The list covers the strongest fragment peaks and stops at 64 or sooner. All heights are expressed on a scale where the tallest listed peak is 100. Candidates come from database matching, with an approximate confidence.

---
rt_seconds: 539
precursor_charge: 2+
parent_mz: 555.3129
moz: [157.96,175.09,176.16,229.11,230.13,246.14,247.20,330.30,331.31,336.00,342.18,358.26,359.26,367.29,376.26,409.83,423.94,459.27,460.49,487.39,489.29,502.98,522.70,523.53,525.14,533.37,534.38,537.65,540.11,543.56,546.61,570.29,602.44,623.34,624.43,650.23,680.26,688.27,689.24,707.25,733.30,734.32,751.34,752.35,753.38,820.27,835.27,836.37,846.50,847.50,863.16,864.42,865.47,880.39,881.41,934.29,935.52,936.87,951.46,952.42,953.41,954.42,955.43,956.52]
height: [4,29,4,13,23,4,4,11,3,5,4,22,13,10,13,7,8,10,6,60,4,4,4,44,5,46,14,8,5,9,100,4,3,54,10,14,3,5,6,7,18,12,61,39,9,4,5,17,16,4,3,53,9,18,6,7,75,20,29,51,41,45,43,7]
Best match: [+229.1629]-QEYTIAR
Conf.: 99%
Close rivals: none found
Modifications: a TMT 6/10/11-plex tag on the N-terminus
Molecular formula: C46[13C]4H81N12[15N]O15
Error: +3.0 ppm
Share of listed intensity explained: 52%
Observed mass: 1108.611 Da
Stretches of unproven order: none
Fragment annotation: 175.09 y1, 229.11 y2-NH3, 246.14 y2, 330.30 a1, 342.18 y3-NH3, 358.26 b1, 359.26 y3, 459.27 a2, 487.39 b2, 546.61 precursor-H2O 2+, 623.34 y5, 624.43 y5 M+1, 650.23 b3, 733.30 b4-H2O, 751.34 b4, 752.35 y6, 753.38 y6 M+1, 846.50 b5-H2O, 864.42 b5, 865.47 b5 M+1, 935.52 b6

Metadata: The origin of the sample is Homo sapiens. The sample: material: cells (streptavidin-enriched proximity-labeled proteins); genotype: doxycycline-inducible AT1R-APEX overexpression; extract: biotin-streptavidin enrichment; method: TMT multiplexed labeling, Orbitrap. Digestion protease: trypsin. Peptide fragmentation: CID. MS2 resolution: low (0.5 m/z tolerance).